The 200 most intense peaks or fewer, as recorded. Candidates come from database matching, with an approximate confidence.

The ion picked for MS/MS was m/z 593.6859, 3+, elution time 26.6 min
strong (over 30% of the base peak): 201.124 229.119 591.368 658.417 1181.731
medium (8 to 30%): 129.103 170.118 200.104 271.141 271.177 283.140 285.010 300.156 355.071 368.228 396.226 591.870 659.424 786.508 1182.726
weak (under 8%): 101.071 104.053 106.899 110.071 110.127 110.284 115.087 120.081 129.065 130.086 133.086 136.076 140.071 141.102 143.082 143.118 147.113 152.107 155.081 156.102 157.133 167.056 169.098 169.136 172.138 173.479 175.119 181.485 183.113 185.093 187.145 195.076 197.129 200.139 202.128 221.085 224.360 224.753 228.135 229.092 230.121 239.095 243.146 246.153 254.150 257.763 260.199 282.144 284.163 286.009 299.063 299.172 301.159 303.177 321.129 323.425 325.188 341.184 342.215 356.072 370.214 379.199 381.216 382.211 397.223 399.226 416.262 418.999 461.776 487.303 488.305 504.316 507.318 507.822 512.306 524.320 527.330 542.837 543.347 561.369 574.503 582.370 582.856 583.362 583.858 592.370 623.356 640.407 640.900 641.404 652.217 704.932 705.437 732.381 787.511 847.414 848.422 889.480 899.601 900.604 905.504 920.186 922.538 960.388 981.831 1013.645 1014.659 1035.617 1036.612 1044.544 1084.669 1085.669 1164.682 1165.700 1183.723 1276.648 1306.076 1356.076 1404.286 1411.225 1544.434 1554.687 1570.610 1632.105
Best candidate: DLAAGAVPANLKPSK[hydroxyisobutyryl]IK - 90%
Mods: hydroxyisobutyrylation on K15
Theoretical neutral mass: 1778.0302 Da
Intensity explained: 70%
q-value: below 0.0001
Taxon: Mus musculus
Precursor neutral mass: 1778.036 Da
Peaks accounted for:
201.124,a_2
229.119,b_2
591.368,y_10^2
1181.731,y_10
658.417,y_5
591.870,y_10^2+i
1182.726,y_10+i
200.104,int(AAG)
300.156,b_3
283.140,int(PAN)
271.141,int(AAGA)
786.508,y_6
129.103,y_1-18
659.424,y_5+i
396.226,int(PANL)
1013.645,y_8
1084.669,y_9
202.128,a_2+i
299.172,int(ANL)
169.098,int(PA)
592.370,y_10^2+2i
524.320,int(PANLK)
1183.723,y_10+2i
141.102,int(PA-28)
640.900,y_11^2
147.113,y_1
582.856,y_10-17^2
542.837,y_9^2
704.932,y_13^2
228.135,int(NL)
399.226,int(PSK[hydroxyisobutyryl])
381.216,int(PSK[hydroxyisobutyryl]-18)
115.087,int(AA-28)
143.082,int(AA)
230.121,b_2+i
641.404,y_11^2+i
640.407,y_5-18
543.347,y_4-18
130.086,y_1-17
325.188,int(GAVP)
787.511,y_6+i
200.139,int(NL-28)
899.601,y_7
512.306,int(PSK[hydroxyisobutyryl]I)
301.159,b_3+i
582.370,y_10-18^2
1085.669,y_9+i
185.093,int(PS)
197.129,int(VP)
900.604,y_7+i
1164.682,y_10-17
382.211,int(VPAN)
583.362,y_10-17^2+i
260.199,y_2
282.144,b_3-18
507.822,y_8^2+i
583.858,y_10-17^2+2i
507.318,y_8^2
705.437,y_13^2+i
561.369,y_4
129.065,int(AG)
169.136,int(VP-28)
101.071,int(AG-28)

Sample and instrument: The material is from Mus musculus. The peptides result from digestion with trypsin. MS instrument: Q Exactive Plus | fragmentation: HCD.